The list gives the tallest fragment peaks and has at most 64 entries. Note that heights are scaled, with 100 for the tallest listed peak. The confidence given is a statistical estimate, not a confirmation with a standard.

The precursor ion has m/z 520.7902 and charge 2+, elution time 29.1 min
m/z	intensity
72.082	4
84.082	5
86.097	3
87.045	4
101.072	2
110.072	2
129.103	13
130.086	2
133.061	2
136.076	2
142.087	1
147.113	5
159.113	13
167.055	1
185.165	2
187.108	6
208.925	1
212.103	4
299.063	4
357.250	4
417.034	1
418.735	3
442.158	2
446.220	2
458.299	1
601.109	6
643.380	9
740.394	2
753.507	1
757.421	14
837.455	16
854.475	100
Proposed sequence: SVPNGQTPLK, very high, 99%
Modified residues: none | Intensity explained: 87% | Cleavages seen: 6 of 9 | Source protein: Dyslexia-associated protein KIAA0319-like protein (KIAA0319L, Q8IZA0) | Order taken from the database: S1-V2, G5-Q6, P8-L9
Peaks accounted for:
72.082: imm(V)
84.082: imm(K-NH3)
86.097: imm(L/I)
101.072: imm(Q)
129.103: y(1)-H2O
130.086: y(1)-NH3
147.113: y(1)
159.113: a(2)
187.108: b(2)
212.103: internal-PN
357.250: y(3)
418.735: y(8)-H2O^2
458.299: y(4)
643.380: y(6)
740.394: y(7)-NH3
757.421: y(7)
837.455: y(8)-NH3
854.475: y(8)

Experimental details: Material from Homo sapiens was analysed. Sample details: material: lung tumor tissue; clinical group: non-small cell lung carcinoma; extract: MHC class I immunoprecipitation (W6/32), eluted peptides. Take into account that no protease digestion was applied to these peptides. The peptides were measured on orbitrap.